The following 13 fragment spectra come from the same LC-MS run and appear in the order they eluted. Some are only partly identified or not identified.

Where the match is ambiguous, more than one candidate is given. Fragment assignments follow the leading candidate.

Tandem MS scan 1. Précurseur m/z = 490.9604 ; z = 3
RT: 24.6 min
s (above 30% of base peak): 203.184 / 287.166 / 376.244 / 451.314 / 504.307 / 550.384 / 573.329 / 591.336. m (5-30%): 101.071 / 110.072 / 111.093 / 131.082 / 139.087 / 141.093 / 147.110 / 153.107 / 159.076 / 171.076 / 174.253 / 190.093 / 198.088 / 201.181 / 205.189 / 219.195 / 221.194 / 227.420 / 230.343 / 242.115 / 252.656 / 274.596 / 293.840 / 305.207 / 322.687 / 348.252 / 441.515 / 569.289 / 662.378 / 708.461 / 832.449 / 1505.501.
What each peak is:
* 101.071 = imm. Q
* 131.082 = int(SA-CO)
* 159.076 = int(SA)
* 348.252 = a1
* 376.244 = b1
* 451.314 = y1
* 504.307 = b2
* 550.384 = y2
* 573.329 = b3-H2O
* 591.336 = b3
* 662.378 = b4
* 708.461 = y4
* 832.449 = b6-H2O
Peptide matches: {"(itraq8)-AQSATSAVK(itraq8)": 0.95}
Calculated monoisotopic mass: 1469.8663 Da
Bond coverage: 7 of 8

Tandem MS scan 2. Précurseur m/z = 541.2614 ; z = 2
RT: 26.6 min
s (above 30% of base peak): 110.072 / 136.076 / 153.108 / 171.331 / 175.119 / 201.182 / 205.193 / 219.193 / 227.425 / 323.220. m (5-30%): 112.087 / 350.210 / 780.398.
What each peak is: none
Peptide matches: no reliable match

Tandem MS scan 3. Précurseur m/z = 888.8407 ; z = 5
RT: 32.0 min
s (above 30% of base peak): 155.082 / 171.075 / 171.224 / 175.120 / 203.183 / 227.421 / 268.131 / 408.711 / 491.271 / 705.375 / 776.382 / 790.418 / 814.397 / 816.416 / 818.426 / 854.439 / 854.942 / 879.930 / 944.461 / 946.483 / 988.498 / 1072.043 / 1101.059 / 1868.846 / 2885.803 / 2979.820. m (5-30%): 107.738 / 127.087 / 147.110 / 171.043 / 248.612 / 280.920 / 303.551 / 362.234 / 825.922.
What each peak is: none
Peptide matches: no reliable match

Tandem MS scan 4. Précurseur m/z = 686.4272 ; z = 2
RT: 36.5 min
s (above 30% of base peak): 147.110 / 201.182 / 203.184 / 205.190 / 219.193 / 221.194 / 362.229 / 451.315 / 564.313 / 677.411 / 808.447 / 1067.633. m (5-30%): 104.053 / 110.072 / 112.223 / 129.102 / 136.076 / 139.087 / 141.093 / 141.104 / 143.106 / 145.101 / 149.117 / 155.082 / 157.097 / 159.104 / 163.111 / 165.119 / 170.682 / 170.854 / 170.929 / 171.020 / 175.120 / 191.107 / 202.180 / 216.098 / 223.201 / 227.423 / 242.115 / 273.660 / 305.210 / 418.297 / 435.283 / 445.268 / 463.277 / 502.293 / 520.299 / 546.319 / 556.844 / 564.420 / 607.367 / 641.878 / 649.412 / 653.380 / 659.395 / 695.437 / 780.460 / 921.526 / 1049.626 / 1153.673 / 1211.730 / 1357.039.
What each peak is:
* 104.053 = imm. M
* 305.210 = tag ion
* 362.229 = b1
* 435.283 = a2
* 445.268 = b2-H2O
* 451.315 = y1
* 463.277 = b2
* 546.319 = b3-H2O
* 649.412 = a4
* 659.395 = b4-H2O
* 677.411 = b4
* 695.437 = y3
* 808.447 = b5
* 921.526 = b6
Peptide matches: {"(itraq8)-GTTLMIK(itraq8)": 0.50, "anything else": 0.50}

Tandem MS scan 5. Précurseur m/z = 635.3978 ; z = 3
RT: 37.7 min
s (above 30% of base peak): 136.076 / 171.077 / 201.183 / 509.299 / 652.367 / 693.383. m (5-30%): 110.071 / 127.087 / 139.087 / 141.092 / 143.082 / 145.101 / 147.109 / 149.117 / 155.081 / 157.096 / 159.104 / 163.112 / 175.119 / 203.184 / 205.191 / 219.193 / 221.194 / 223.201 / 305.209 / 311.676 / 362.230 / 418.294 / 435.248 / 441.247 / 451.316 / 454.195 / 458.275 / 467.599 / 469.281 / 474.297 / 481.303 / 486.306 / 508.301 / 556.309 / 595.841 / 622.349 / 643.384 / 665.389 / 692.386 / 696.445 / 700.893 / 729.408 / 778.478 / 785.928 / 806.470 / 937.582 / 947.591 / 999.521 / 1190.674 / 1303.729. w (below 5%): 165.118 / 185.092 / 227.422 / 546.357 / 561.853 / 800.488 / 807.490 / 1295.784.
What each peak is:
* 175.119 = y1
* 418.294 = b1
* 469.281 = y4-NH3
* 486.306 = y4
* 546.357 = b2
* 696.445 = y6
* 800.488 = b9-NH3²⁺
Peptide matches: {"(itraq8)-IQTK(itraq8)EPLPTLR": 0.65, "anything else": 0.35}

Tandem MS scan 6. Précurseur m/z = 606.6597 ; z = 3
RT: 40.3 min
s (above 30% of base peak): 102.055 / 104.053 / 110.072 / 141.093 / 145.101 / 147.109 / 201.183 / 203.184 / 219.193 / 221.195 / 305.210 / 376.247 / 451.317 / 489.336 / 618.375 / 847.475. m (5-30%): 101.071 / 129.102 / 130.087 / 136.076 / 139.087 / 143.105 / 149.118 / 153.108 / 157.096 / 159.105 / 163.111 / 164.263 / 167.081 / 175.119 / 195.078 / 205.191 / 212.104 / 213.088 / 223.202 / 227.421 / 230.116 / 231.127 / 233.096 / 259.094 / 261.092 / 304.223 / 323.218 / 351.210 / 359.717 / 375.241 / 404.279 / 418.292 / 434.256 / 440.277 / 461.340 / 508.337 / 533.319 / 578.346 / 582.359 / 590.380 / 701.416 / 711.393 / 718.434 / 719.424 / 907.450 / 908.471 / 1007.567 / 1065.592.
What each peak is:
* 101.071 = imm. Q
* 102.055 = imm. E
* 104.053 = imm. M
* 305.210 = tag ion
* 376.247 = b1
* 451.317 = y1
* 461.340 = a2
* 489.336 = b2
* 582.359 = y2
* 590.380 = a3
* 618.375 = b3
* 701.416 = b4-H2O
* 711.393 = y3
* 719.424 = b4
* 847.475 = b5
Peptide matches: {"(itraq8)-ALETQMEEMK(itraq8)": 0.90}
Calculated monoisotopic mass: 1816.9524 Da
Bond coverage: 8 of 9

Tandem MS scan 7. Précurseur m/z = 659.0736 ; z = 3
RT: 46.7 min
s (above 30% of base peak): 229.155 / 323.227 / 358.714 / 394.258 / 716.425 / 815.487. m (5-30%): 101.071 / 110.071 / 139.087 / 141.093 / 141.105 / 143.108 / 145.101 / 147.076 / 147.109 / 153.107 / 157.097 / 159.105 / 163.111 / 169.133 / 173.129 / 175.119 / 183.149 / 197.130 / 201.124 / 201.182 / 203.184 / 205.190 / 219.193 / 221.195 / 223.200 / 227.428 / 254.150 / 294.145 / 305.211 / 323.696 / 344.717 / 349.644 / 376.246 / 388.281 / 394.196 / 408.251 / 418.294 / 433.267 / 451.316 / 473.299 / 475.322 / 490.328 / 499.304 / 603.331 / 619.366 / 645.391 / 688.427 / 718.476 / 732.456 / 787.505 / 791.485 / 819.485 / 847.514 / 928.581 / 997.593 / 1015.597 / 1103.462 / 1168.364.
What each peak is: none
Peptide matches: not identified

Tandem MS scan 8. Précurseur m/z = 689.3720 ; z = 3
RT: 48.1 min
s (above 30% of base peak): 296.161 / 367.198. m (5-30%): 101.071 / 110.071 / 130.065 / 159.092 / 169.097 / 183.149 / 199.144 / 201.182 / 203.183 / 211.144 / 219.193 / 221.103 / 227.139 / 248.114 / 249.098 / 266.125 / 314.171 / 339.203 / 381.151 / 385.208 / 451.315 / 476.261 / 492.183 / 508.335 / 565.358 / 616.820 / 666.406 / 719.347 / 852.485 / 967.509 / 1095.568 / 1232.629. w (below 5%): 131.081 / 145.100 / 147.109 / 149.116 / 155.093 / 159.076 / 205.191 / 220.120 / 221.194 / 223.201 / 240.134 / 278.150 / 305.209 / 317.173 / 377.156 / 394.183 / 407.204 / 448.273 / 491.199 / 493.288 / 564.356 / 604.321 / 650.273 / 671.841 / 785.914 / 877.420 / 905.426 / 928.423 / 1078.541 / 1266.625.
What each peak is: none
Peptide matches: none found

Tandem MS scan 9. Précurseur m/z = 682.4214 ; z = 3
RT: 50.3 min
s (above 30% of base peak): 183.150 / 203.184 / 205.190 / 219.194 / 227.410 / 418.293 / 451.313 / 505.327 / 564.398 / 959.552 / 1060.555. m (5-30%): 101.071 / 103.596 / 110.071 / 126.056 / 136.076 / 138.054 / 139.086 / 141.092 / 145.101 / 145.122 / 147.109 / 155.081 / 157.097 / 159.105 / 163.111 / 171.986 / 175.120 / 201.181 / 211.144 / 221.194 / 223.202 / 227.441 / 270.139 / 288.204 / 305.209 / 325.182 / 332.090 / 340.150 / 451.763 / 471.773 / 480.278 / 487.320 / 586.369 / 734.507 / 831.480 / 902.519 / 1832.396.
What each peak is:
* 101.071 = imm. Q
* 305.209 = tag ion
* 418.293 = b1
* 451.313 = y1
* 487.320 = b2-H2O
* 505.327 = b2
* 564.398 = y2
* 734.507 = y4
* 831.480 = b5
* 902.519 = b6
* 959.552 = b7
Peptide matches: {"(itraq8)-LSPTQAGPLAAGILK(itraq8)": 0.98}
Calculated monoisotopic mass: 2044.2506 Da
Bond coverage: 8 of 14

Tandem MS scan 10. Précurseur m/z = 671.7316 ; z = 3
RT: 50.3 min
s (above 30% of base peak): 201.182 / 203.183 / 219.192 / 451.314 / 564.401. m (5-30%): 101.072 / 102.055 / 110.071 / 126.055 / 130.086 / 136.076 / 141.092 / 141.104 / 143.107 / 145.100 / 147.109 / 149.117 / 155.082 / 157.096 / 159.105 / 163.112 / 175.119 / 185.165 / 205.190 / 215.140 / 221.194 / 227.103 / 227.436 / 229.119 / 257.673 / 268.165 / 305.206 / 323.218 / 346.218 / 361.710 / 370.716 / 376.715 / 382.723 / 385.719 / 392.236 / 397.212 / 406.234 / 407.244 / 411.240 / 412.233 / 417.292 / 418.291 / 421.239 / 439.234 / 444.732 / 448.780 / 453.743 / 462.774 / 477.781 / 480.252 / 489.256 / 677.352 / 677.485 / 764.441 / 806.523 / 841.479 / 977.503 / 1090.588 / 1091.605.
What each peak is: none
Peptide matches: unidentified

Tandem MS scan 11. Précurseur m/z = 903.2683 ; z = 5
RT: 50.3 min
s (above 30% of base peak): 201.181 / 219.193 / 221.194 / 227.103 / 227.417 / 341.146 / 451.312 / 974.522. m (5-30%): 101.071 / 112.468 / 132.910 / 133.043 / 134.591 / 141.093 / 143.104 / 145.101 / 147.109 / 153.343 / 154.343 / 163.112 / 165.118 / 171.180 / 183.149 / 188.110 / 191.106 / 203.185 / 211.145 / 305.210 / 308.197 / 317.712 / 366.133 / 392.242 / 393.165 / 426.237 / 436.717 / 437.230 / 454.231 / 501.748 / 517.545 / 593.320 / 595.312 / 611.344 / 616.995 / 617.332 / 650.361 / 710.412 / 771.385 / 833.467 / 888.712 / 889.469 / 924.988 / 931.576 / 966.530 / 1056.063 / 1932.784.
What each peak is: none
Peptide matches: no peptide assigned

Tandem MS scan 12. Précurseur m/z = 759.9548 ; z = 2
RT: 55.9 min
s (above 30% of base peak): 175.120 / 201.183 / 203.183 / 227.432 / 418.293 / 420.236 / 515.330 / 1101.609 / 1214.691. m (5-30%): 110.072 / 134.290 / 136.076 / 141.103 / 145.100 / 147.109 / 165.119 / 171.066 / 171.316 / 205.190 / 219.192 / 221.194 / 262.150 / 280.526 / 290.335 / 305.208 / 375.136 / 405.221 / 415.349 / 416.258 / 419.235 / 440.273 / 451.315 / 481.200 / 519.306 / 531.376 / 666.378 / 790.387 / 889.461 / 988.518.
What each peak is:
* 175.120 = y1
* 375.136 = int(VC(cam)D)
* 416.258 = y4
* 418.293 = b1
* 515.330 = y5
* 531.376 = b2
* 790.387 = y7
* 889.461 = y8
* 988.518 = y9
* 1101.609 = y10
Peptide matches: {"(itraq8)-LLVVC(cam)DVALGR": 0.85, "anything else": 0.15}
Calculated monoisotopic mass: 1517.8906 Da
Bond coverage: 7 of 10

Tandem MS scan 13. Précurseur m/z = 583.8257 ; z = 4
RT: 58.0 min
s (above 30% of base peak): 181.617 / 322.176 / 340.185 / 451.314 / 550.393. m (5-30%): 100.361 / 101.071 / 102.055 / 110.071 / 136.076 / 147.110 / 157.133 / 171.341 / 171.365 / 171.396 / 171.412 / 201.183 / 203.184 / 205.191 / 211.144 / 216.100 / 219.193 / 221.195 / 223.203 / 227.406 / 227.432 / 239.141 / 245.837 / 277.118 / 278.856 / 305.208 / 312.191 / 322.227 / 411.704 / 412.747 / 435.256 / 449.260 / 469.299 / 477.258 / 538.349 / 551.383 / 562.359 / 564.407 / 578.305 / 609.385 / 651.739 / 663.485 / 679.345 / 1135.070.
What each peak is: none
Peptide matches: unknown

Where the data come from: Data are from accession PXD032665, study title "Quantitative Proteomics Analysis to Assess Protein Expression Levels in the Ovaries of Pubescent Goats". Organism of origin: Capra hircus. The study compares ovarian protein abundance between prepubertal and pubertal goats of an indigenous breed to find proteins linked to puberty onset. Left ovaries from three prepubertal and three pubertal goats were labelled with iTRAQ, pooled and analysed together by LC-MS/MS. Recorded for this sample: strain: Anhui white goat; material: ovary; itraq mix: prepubertal and pubertal ovaries. The protease here was trypsin. The mass spectrometer was Q Exactive HF.